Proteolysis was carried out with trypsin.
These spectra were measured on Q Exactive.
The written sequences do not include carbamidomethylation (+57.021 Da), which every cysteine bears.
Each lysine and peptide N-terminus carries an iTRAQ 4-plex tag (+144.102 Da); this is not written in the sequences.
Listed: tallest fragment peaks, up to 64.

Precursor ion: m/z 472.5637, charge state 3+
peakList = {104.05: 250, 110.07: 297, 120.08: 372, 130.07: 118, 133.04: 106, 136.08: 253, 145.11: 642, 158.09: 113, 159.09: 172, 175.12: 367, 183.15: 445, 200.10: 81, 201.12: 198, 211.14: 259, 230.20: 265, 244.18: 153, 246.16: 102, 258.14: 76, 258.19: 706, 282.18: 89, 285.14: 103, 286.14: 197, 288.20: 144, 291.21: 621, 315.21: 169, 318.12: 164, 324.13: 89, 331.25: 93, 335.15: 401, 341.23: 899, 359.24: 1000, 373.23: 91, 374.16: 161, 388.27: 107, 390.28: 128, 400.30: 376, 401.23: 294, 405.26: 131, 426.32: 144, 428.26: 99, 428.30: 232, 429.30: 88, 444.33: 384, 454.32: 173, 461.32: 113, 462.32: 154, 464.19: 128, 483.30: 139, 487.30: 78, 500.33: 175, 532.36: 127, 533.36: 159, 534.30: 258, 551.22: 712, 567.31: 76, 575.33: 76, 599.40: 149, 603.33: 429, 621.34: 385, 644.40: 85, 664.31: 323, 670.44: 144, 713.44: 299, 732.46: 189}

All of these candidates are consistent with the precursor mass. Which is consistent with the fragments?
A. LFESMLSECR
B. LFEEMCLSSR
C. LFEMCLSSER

Which one? A, LFESMLSECR. Count of matched b and y ions: 9 for A, 4 for B and 4 for C.

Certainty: 0.99
Peak assignments: 551.22 is y4, 258.19 is b1, 145.11 is intact tag, 603.33 is b4-H2O, 335.15 is y2, 621.34 is b4, 120.08 is Imm-F, 175.12 is y1, 664.31 is y5, 230.20 is a1, 534.30 is b3, 104.05 is Imm-M, 318.12 is y2-NH3, 405.26 is b2, 464.19 is y3, 158.09 is y1-NH3, 133.04 is Imm-C(cam)